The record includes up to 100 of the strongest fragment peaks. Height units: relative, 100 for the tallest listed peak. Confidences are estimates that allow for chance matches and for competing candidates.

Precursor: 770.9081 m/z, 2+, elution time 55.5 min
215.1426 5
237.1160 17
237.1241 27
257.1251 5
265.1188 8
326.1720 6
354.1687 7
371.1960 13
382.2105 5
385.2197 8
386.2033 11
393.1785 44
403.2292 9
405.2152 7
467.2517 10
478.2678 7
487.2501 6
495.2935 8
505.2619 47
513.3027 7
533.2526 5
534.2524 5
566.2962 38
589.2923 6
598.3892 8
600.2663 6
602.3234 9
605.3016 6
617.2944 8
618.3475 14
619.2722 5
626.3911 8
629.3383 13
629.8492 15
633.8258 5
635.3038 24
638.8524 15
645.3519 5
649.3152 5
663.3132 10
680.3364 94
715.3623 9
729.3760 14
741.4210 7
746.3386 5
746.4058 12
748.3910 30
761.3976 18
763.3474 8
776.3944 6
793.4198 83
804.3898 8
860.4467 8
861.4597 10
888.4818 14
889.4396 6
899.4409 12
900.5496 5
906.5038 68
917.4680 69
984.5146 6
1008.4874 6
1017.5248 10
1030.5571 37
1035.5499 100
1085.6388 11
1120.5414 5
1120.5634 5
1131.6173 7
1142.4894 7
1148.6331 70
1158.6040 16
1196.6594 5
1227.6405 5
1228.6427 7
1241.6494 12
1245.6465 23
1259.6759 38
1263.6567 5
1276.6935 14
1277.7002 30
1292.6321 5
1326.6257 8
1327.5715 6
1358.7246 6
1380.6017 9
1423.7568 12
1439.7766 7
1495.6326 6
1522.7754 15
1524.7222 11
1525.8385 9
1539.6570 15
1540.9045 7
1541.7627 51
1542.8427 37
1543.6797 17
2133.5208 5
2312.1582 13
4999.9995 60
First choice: TYQLELINYQQK
Confidence: 0.99
Calculated mass: 1539.7933 Da
Precursor error: +5.4 ppm
Share of listed intensity explained: 47%
Measured neutral mass: 1539.802 Da
Order not shown by the fragments: Q10-K12
Peaks accounted for: 237.1241 a2, 257.1251 int(QQ), 265.1188 b2, 371.1960 int(QLE), 385.2197 y3-H2O, 386.2033 y3-NH3, 393.1785 b3, 403.2292 y3, 405.2152 int(YQL), 566.2962 y4, 617.2944 b5-H2O, 629.8492 y10-H2O(2+), 635.3038 b5, 638.8524 y10(2+), 663.3132 y5-NH3, 680.3364 y5, 748.3910 b6, 776.3944 y6-NH3, 793.4198 y6, 861.4597 b7, 906.5038 y7, 1017.5248 y8-H2O, 1035.5499 y8, 1120.5634 b9-H2O, 1131.6173 y9-NH3, 1148.6331 y9, 1259.6759 y10-NH3, 1276.6935 y10, 1439.7766 y11

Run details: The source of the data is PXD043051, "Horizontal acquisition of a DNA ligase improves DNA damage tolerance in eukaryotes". Sample organism: Adineta vaga. Protein digestion was performed with trypsin. The instrument used was timsTOF Pro.